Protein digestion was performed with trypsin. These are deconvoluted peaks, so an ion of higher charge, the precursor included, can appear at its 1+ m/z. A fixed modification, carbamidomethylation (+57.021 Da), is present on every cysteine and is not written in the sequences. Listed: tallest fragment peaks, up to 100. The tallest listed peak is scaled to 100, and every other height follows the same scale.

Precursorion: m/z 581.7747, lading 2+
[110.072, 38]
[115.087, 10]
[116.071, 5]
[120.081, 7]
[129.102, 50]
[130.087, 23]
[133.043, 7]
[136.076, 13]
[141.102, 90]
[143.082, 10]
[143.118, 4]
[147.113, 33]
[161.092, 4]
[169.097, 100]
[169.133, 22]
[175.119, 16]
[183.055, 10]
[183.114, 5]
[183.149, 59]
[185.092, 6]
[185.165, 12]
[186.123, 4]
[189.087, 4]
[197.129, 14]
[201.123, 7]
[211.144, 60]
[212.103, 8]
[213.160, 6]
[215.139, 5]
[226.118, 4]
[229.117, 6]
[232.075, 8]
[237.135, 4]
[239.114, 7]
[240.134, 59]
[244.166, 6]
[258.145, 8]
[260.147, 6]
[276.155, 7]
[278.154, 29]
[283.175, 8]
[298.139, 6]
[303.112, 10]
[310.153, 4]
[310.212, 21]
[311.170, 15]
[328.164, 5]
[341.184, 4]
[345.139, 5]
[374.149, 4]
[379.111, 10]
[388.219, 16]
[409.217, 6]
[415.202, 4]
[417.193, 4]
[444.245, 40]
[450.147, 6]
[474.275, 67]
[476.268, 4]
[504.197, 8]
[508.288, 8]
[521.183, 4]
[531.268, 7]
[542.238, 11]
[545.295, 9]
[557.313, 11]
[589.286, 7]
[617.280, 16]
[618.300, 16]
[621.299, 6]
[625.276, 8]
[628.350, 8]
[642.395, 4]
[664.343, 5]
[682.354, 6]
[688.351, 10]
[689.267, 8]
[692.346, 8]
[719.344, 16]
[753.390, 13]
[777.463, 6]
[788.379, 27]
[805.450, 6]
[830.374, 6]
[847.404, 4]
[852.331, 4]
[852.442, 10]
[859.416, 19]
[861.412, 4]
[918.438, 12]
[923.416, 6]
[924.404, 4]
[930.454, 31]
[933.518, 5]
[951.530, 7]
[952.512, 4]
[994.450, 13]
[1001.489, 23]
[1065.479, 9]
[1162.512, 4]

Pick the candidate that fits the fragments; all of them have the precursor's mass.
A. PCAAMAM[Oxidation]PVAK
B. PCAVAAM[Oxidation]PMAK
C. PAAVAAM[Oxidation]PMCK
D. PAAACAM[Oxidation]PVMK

Answer: D (PAAACAM[Oxidation]PVMK). b and y ions that find a matching peak: 2 for A, 2 for B, 6 for C and 13 for D.

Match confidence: 99%
Annotation:
* 169.097 = b2
* 141.102 = a2
* 474.275 = y4
* 240.134 = b3
* 129.102 = y1-18
* 147.113 = y1
* 930.454 = y9-64
* 278.154 = y2
* 788.379 = y7-64
* 130.087 = y1-17
* 1001.489 = y10-64
* 859.416 = y8-64
* 311.170 = b4
* 994.450 = y9
* 557.313 = y5-64
* 542.238 = b6
* 379.111 = int(CAM[Oxidation])
* 303.112 = int(AAC)
* 1065.479 = y10
* 692.346 = y6
* 625.276 = b7-64
* 689.267 = b7
* 283.175 = a4
* 628.350 = y6-64
* 133.043 = immonium C(cam)
* 450.147 = int(ACAM[Oxidation])
* 923.416 = y8
* 621.299 = y5
* 415.202 = int(AM[Oxidation]PV)
* 374.149 = int(AAAC)